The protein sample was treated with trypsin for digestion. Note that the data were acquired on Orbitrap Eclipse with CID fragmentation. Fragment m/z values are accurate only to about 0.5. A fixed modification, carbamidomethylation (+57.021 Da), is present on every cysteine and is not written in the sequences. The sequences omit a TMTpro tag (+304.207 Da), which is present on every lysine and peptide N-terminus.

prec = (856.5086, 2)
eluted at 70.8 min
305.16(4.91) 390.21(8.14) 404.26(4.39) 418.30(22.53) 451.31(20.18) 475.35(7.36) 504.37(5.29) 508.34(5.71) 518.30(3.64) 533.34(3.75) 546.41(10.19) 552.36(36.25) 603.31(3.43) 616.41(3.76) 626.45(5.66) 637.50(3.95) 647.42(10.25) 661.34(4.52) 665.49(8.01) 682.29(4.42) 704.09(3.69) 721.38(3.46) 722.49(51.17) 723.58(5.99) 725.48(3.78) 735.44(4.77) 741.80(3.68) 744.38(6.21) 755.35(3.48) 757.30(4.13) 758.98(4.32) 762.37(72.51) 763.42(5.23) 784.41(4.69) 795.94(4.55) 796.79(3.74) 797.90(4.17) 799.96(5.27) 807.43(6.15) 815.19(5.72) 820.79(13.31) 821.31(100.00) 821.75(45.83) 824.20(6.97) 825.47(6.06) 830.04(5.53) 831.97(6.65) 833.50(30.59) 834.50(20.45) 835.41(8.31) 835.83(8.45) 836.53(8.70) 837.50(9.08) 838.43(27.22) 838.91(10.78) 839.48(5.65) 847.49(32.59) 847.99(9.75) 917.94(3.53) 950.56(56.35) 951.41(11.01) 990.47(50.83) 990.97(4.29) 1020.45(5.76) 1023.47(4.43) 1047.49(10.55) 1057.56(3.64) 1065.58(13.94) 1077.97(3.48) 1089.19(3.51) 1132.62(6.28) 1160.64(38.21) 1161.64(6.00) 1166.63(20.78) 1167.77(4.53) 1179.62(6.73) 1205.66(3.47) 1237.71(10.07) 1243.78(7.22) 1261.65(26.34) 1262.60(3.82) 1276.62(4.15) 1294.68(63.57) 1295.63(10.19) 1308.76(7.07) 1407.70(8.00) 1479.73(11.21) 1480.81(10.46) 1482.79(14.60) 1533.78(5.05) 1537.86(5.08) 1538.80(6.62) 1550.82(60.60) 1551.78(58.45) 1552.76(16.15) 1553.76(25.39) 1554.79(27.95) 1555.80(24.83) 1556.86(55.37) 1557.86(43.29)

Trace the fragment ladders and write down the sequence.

With m/z 856.5086 and charge 2+, the precursor has a neutral mass of 1711.003 Da.

Here is the y series, read from the C-terminus and starting from water plus a proton (19.018):
y1 451.31: +432.29 = K(+304.21)
y2 508.34: +57.03 = G
y3 637.50: +129.16 = E
y5 837.50: +200.00 = possibly A + E, or L/I + S, or T + V (order not shown)
y6 950.56: +113.06 = L/I
y 1179.62: +229.06 = possibly D + N, or Q + T (order not shown)
y 1308.76: +129.14 = E
Last y -> MH+ (whole peptide): 403.25 = V with the terminal +304.21

The b-ion series, read from the N-terminus, with a start of 1.007 (one proton):
b1 404.26: +403.25 = V with the terminal +304.21
b2 533.34: +129.08 = E
b 661.34: +128.00 = possibly Q, or A + G (order not shown)
b 762.37: +101.03 = T
b 1261.65: +499.28 = a gap of unknown composition
From the last b ion to the whole peptide (MH+ - H2O): 432.35 = K(+304.21)

Partial sequence: VE[gap 128.00]TL[gap 200.00]EGK. L = Leu or Ile.

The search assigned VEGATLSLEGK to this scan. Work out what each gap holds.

- GA: calculated 128.059, observed 128.00
- SL: calculated 200.116, observed 200.00
The peptide's calculated mass is 1711.001 Da.

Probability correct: 99%
Fragment assignments:
404.26 → b1
451.31 → y1
508.34 → y2
533.34 → b2
637.50 → y3
661.34 → b4
744.38 → b5-18
762.37 → b5
763.42 → b5 13C
837.50 → y5
847.49 → prec-18^2
950.56 → y6
951.41 → y6 13C
1057.56 → b8-18
1179.62 → y9
1243.78 → b10-18
1261.65 → b10
1262.60 → b10 13C
1308.76 → y10